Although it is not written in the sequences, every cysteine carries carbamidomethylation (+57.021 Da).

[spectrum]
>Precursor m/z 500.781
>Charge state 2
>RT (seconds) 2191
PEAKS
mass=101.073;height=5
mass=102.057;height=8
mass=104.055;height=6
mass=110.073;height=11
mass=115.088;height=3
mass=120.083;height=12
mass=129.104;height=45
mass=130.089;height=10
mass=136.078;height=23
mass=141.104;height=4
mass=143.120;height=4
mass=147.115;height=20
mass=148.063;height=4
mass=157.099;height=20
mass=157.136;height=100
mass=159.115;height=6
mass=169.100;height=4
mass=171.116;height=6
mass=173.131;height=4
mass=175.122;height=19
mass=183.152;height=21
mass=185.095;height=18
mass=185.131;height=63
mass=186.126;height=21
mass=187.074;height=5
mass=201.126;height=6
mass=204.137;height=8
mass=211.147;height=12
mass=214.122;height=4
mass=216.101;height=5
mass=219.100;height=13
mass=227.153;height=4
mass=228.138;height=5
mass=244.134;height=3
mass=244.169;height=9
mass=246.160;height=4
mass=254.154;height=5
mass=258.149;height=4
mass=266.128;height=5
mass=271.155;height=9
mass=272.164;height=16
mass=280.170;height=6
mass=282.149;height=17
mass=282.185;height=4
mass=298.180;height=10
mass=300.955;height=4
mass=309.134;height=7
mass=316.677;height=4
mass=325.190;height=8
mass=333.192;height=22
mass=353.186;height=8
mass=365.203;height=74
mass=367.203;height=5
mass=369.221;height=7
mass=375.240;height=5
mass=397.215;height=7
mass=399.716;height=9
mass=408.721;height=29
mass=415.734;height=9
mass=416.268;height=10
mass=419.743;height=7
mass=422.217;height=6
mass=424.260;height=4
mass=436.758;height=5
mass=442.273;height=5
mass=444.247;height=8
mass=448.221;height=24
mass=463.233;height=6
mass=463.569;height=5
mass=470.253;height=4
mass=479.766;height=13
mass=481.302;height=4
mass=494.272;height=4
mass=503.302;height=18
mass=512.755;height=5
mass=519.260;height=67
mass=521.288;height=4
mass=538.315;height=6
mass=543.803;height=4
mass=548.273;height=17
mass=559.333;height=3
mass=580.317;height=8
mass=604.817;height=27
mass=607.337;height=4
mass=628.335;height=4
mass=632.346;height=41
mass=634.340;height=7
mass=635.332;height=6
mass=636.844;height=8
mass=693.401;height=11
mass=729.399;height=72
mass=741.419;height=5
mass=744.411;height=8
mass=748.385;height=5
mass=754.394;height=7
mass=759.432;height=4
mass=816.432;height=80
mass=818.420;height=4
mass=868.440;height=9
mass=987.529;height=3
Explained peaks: 175.122 y1+ +R; 246.160 y2+ +A; 333.192 y3+ +S; 448.221 y4+ +D; 519.260 y5+ +A; 632.346 y6+ +L; 316.677 y6++; 729.399 y7+ +P; 365.203 y7++; 816.432 y8+ +S; 408.721 y8++; 185.131 b2+ +AI; 272.164 b3+ +S; 369.221 b4+ +P; 399.716 y8-H2O++; 254.154 b3-H2O+; 157.136 a2+; 244.169 a3+; 157.099 int(SP-CO); 173.131 int(IS-CO); 183.152 int(PL-CO); 185.095 int(SP); 187.074 int(AD); 201.126 int(IS); 211.147 int(PL); 280.170 int(ISP-H2O); 282.185 int(PLA); 298.180 int(ISP); 397.215 int(PLAD)
Top candidate: AISPLADSAR, very high, 99%
Explained intensity: 57% | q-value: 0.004 | Neutral mass: 999.547 Da | Cleavage: one end was not made by the enzyme | Residues the ladder does not order: A1-I2

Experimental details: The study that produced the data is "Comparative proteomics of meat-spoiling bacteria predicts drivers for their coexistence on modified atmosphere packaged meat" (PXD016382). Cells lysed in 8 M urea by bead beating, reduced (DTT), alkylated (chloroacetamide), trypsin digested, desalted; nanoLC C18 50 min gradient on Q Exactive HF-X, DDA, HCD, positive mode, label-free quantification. Recorded for this sample: material: bacterial cells; medium: meat simulation medium; time: exponential growth phase. Digested with trypsin. Instrument = Q Exactive HF-X; fragmentation = HCD.